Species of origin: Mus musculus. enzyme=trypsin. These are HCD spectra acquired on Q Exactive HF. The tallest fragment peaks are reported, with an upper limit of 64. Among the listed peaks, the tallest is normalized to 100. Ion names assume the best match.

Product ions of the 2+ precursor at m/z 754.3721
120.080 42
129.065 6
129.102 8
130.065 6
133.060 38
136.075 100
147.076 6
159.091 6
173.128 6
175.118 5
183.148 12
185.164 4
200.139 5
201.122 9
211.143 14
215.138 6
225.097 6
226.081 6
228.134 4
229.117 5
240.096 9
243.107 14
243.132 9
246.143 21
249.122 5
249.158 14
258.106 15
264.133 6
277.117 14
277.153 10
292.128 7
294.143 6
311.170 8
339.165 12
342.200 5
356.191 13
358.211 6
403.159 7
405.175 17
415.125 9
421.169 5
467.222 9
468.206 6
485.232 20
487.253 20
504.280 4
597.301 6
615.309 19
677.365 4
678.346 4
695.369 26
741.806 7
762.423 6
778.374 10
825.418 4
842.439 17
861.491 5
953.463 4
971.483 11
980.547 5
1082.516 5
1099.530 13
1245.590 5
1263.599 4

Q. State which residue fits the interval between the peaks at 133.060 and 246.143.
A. The gap equals 113.083 and corresponds to leucine or isoleucine (L/I), which has a residue mass of 113.084.

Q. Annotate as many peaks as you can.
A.
133.060 → y_1 +N
246.143 → y_2 +I
243.107 → b_2 +QN
356.191 → b_3 +L
485.232 → b_4 +E
695.369 → b_6 +PL
842.439 → b_7 +F
971.483 → b_8 +E
1099.530 → b_9 +Q
228.134 → y_2-H2O
229.117 → y_2-NH3
225.097 → b_2-H2O
226.081 → b_2-NH3
339.165 → b_3-NH3
467.222 → b_4-H2O
468.206 → b_4-NH3
677.365 → b_6-H2O
678.346 → b_6-NH3
825.418 → b_7-NH3
953.463 → b_8-H2O
1082.516 → b_9-NH3
1245.590 → b_10-NH3
183.148 → int(PL-CO)
211.143 → int(PL)
215.138 → int(LE-CO)
240.096 → int(EQ-H2O)
243.132 → int(LE)
249.122 → int(FE-CO)
249.158 → int(YI-CO)
258.106 → int(EQ)
264.133 → int(QY-CO)
277.117 → int(FE)
277.153 → int(YI)
292.128 → int(QY)
358.211 → int(PLF)
403.159 → int(EQY-H2O)
405.175 → int(FEQ)
421.169 → int(EQY)
487.253 → int(EPLF)
615.309 → int(PLFEQ)
778.374 → int(PLFEQY)
120.080 → F immonium
136.075 → Y immonium

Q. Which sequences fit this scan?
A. QNLEPLFEQYIN
P(correct): 99%

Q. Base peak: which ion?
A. Identity of m/z 136.075: Y immonium - the immonium ion of tyrosine.

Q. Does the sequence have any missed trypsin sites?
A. None present.